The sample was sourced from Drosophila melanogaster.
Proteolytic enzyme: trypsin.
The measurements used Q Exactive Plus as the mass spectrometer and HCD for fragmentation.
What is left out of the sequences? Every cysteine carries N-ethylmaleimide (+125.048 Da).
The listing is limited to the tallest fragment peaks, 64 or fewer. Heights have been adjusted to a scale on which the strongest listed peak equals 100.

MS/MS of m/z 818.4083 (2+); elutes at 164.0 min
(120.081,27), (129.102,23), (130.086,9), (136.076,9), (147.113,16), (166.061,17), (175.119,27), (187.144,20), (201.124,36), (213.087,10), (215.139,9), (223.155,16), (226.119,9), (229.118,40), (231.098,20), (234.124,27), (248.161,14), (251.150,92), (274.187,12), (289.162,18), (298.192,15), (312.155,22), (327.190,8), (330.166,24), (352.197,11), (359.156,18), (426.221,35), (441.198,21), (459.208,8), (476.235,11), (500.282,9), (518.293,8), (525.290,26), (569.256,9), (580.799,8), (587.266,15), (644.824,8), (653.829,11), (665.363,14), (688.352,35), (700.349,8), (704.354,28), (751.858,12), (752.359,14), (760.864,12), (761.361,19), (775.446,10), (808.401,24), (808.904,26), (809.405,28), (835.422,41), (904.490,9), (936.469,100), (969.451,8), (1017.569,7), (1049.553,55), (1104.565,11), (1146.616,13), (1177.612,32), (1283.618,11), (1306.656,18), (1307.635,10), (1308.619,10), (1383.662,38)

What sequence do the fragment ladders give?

For precursor m/z 818.4083 and charge 2+: neutral mass 1634.802 Da.

y series from the C-terminal end, starting value H2O + H+ (19.018):
y1 175.119: +156.101 = R
y2 289.162: +114.043 = N
y3 426.221: +137.059 = H
y4 525.290: +99.069 = V
y5 688.352: +163.062 = Y
y6 835.422: +147.070 = F
y7 936.469: +101.047 = T
y8 1049.553: +113.084 = L/I
y9 1177.612: +128.059 = Q
y10 1306.656: +129.044 = E
Step from the final y ion to the whole peptide (MH+): 329.15 = an unresolved gap

b fragments, read from the N-terminus, starting with one proton (1.007):
b2 229.118: +228.111 = a mass that would fit D + L/I, or E + V, or M + P
b3 330.166: +101.048 = T
b4 459.208: +129.042 = E
b5 587.266: +128.058 = Q
b6 700.349: +113.083 = L/I

Combined: (228.111 Da)TEQLTFYVHNR. These steps give only the mass of each gap. L stands for leucine or isoleucine, which have the same mass.

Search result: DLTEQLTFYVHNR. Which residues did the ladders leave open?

228.111 = DL (calculated 228.111)
The whole peptide comes to 1634.805 Da, against 1634.802 measured.

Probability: 0.99
Fragment matches: 936.47 y7 | 1049.55 y8 | 835.42 y6 | 229.12 b2 | 201.12 a2 | 426.22 y3 | 688.35 y5 | 1177.61 y9 | 704.35 y11 2+ | 809.41 parent-H2O 2+ | 120.08 imm(F) | 175.12 y1 | 525.29 y4 | 330.17 b3 | 312.16 b3-H2O | 441.20 b4-H2O | 231.10 int. TE | 187.14 int. LT-CO | 1306.66 y10 | 289.16 y2 | 359.16 int. TEQ | 587.27 b5 | 653.83 y10 2+ | 213.09 int. TE-H2O | 215.14 int. LT | 136.08 imm(Y) | 569.26 b5-H2O | 459.21 b4 | 580.80 y9-NH3 2+ | 644.82 y10-H2O 2+ | 700.35 b6
Probably co-isolated: LHTECFIFGNVTK/2 at m/z 817.40, with 147.11 y1 | 248.16 y2 | 251.15 b2 | 352.20 b3 | 518.29 y5 | 665.36 y6 | 969.45 b7 | 1383.66 y11